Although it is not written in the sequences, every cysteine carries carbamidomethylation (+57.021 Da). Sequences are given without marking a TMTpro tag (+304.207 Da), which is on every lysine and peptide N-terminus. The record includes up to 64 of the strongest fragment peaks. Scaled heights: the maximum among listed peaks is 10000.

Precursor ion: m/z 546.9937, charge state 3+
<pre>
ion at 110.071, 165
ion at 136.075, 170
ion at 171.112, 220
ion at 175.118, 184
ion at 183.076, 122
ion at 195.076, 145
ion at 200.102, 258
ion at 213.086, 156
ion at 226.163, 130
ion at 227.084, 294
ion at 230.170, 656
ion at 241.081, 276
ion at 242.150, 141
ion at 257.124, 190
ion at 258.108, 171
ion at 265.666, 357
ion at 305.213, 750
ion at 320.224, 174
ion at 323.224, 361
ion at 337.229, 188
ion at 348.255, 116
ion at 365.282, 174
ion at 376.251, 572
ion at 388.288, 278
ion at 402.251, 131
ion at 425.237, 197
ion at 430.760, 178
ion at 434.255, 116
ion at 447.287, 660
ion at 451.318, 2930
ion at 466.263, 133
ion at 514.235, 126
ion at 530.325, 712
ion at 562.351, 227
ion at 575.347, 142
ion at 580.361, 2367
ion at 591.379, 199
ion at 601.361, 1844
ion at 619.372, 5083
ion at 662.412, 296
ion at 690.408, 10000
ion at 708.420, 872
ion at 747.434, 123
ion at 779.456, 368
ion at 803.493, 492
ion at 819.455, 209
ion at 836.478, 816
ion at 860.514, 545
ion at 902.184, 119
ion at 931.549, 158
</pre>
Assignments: 451.318 (y1) | 226.163 (y1 2+) | 580.361 (y2) | 708.420 (y3) | 779.456 (y4) | 836.478 (y5) | 376.251 (b1) | 447.287 (b2) | 619.372 (b4) | 690.408 (b5) | 803.493 (b6) | 860.514 (b7) | 931.549 (b8) | 562.351 (y2-H2O) | 819.455 (y5-NH3) | 530.325 (b3-H2O) | 601.361 (b4-H2O) | 348.255 (a1) | 591.379 (a4) | 662.412 (a5) | 171.112 (internal IG) | 200.102 (internal AQ) | 242.150 (internal AIG) | 257.124 (internal GAQ) | 258.108 (internal QE) | 305.213 (cleaved tag)
First choice: AATAAIGAQEK, secure, 99%
PTMs: only the fixed ones
Calculated monoisotopic mass: 1637.9598 Da
Precursor error: -0.3 ppm
Explained intensity: 86%
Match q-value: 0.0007
Observed mass: 1637.959 Da
Order not shown by the fragments: T3-A4

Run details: Digestion enzyme: trypsin. The spectra were recorded on Orbitrap Exploris 480. Fragments with a clear isotope pattern were recalculated as singly charged ions.